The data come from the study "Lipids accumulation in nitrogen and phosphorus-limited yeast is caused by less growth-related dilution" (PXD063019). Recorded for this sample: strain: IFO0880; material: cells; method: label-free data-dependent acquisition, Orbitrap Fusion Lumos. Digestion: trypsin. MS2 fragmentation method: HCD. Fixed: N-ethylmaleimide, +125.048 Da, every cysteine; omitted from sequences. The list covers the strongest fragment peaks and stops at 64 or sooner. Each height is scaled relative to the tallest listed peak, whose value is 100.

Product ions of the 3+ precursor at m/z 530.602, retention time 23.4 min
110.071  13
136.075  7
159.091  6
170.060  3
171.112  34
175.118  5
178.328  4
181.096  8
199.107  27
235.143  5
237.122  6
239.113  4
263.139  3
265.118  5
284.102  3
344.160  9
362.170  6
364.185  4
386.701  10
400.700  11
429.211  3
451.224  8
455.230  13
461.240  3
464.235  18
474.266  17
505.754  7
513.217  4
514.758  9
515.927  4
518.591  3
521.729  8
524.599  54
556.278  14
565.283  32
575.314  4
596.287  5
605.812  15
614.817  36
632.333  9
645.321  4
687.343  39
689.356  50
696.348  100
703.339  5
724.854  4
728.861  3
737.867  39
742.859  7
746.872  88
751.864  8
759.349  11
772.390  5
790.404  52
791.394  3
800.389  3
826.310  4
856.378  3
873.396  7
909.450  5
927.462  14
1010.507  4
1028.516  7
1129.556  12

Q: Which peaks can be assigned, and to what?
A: 175.118 (y1), 474.266 (y4), 575.314 (y5), 632.333 (y6), 689.356 (y7), 790.404 (y8), 927.462 (y9), 464.235 (y9++), 1028.516 (y10), 514.758 (y10++), 1129.556 (y11), 565.283 (y11++), 614.817 (y12++), 696.348 (y13++), 746.872 (y14++), 199.107 (b2), 362.170 (b3), 461.240 (b4), 800.389 (b7), 400.700 (b7++), 451.224 (b8++), 772.390 (y8-H2O), 386.701 (y8-H2O++), 909.450 (y9-H2O), 455.230 (y9-H2O++), 1010.507 (y10-H2O), 505.754 (y10-H2O++), 556.278 (y11-H2O++), 605.812 (y12-H2O++), 687.343 (y13-H2O++), 737.867 (y14-H2O++), 181.096 (b2-H2O), 344.160 (b3-H2O), 645.321 (b6-H2O), 171.112 (a2), 524.599 (precursor-H2O+++), 235.143 (int. YV-CO), 237.122 (int. TY-CO), 239.113 (int. TH), 263.139 (int. YV), 265.118 (int. TY), 364.185 (int. TYV), 110.071 (imm(H)), 136.075 (imm(Y))

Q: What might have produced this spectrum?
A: PTYVTTHTGGTPTTR - very strong

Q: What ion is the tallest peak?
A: Ion: y13++. m/z: 696.348. Corresponds to the last 13 residues (YVTTHTGGTPTTR), charge 2+.

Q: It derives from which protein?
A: BY PROTMAP: gi|472581682|gb|EMS19405.1| caffeoyl-CoA O-methyltransferase [Rhodosporidium toruloides NP11] gi|647398355|emb|CDR42194.1| RHTO0S06e10814g1_1 [Rhodosporidium toruloides] (FGENESH: predicted gene_3.613, A0A0K3CGM6, Rhodotorula toruloides), residues 2 to 16.

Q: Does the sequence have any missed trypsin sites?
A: Count: 0.